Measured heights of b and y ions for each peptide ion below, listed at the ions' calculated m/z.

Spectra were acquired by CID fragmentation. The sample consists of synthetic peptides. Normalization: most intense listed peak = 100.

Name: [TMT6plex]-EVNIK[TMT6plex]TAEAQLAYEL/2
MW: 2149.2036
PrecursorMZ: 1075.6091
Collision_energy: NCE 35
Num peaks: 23
359.213 2 b1
458.281 2 b2
572.324 5 b3
608.329 5 y5
672.400 16 b8++
685.408 4 b4
707.919 17 b9++
771.948 59 b10++
807.425 2 y7
828.490 59 b11++
864.009 100 b12++
936.467 4 y8
945.540 65 b13++
1010.062 70 b14++
1042.666 7 b5
1143.714 3 b6
1214.751 4 b7
1343.793 8 b8
1414.831 5 b9
1465.810 3 y11
1542.889 3 b10
1655.973 1 b11
1727.010 1 b12

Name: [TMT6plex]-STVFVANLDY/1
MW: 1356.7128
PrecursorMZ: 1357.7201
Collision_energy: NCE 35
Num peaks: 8
418.250 4 b2
517.318 15 b3
664.387 36 b4
763.455 44 b5
834.492 32 b6
948.535 43 b7
1061.619 50 b8
1176.646 100 b9

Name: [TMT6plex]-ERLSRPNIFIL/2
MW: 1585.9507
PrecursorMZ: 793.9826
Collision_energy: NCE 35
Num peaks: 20
359.213 9 b1
436.771 4 y7++
480.287 2 y8++
484.796 7 b6++
515.314 11 b2
541.817 22 b7++
598.359 11 b8++
614.880 61 y10++
619.381 2 y5
628.398 7 b3
671.893 72 b9++
715.430 41 b4
716.434 37 y6
728.435 100 b10++
871.531 26 b5
872.535 15 y7
959.567 13 y8
1072.651 30 y9
1228.752 9 y10
1342.779 4 b9

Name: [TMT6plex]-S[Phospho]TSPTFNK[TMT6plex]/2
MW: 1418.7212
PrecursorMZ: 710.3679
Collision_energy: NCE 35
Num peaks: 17
376.276 38 y1
397.169 14 b1
418.247 9 y5++
461.763 2 y6++
490.319 22 y2
498.216 2 b2
512.287 2 y7++
585.248 11 b3
637.387 25 y3
682.301 22 b4
738.435 8 y4
783.349 2 b5
835.488 100 y5
922.520 34 y6
930.417 4 b6
1023.567 43 y7
1044.460 12 b7

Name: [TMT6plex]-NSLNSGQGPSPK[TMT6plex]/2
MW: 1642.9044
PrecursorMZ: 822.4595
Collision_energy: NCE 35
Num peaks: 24
344.213 17 b1
376.276 20 y1
431.245 23 b2
450.261 2 y7++
473.328 100 y2
544.329 26 b3
560.361 10 y3
650.857 5 y11++
657.413 69 y4
658.372 51 b4
714.435 85 y5
745.404 39 b5
802.426 34 b6
842.493 7 y6
899.515 35 y7
930.484 77 b7
986.547 36 y8
987.506 54 b8
1084.558 7 b9
1100.590 35 y9
1171.590 60 b10
1213.674 13 y10
1268.643 8 b11
1300.706 19 y11

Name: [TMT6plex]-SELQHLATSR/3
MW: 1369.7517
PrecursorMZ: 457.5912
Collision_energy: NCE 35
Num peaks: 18
175.119 2 y1
262.151 2 y2
342.693 26 y6++
363.199 11 y3
412.727 100 b5++
434.236 79 y4
446.245 29 b2
463.264 1 y8++
469.269 21 b6++
504.787 11 b7++
527.786 4 y9++
547.320 57 y5
555.311 1 b8++
559.329 16 b3
598.827 1 b9++
684.379 18 y6
687.387 61 b4
824.446 3 b5

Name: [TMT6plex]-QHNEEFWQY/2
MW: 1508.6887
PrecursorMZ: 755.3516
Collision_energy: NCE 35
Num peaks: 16
310.140 5 y2
358.229 1 b1
434.212 7 b5++
495.288 4 b2
496.219 6 y3
507.746 26 b6++
600.785 24 b7++
609.331 22 b3
643.287 2 y4
664.815 100 b8++
738.373 6 b4
867.416 14 b5
1014.484 34 b6
1015.416 13 y7
1152.474 1 y8
1200.564 28 b7

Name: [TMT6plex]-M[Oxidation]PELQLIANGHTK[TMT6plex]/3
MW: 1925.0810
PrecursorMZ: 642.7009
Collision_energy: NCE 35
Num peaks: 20
376.276 100 y1
377.206 33 b1
393.227 11 y5++
428.746 22 y6++
477.323 67 y2
485.288 11 y7++
541.830 22 y8++
603.301 56 b3
605.859 100 y9++
614.382 56 y3
671.404 56 y4
725.390 67 b11++
726.922 44 y11++
775.449 33 y12++
775.914 89 b12++
785.447 33 y5
844.444 33 b5
856.484 44 y6
957.528 22 b6
1070.612 11 b7

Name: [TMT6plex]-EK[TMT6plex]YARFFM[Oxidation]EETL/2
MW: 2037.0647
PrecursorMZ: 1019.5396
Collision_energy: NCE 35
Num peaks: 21
359.213 7 b1
627.374 13 b6++
700.908 23 b7++
716.471 13 b2
774.426 13 b8++
785.339 2 y6
838.947 61 b9++
840.437 30 y11++
879.534 13 b3
903.468 95 b10++
932.407 20 y7
950.571 13 b4
953.992 100 b11++
1088.508 7 y8
1106.672 15 b5
1159.545 7 y9
1253.741 7 b6
1322.609 7 y10
1400.809 11 b7
1547.844 2 b8
1679.866 7 y11

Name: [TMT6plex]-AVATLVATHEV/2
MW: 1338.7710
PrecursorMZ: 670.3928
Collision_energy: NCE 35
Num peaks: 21
301.207 2 b1
384.188 12 y3
384.716 3 y7++
400.276 3 b2
471.313 3 b3
485.235 7 y4
520.293 2 y10++
547.332 27 b9++
556.273 13 y5
572.361 7 b4
611.853 100 b10++
655.341 10 y6
685.445 13 b5
768.425 1 y7
784.513 23 b6
855.550 26 b7
869.473 1 y8
940.510 2 y9
956.598 31 b8
1039.578 3 y10
1093.657 2 b9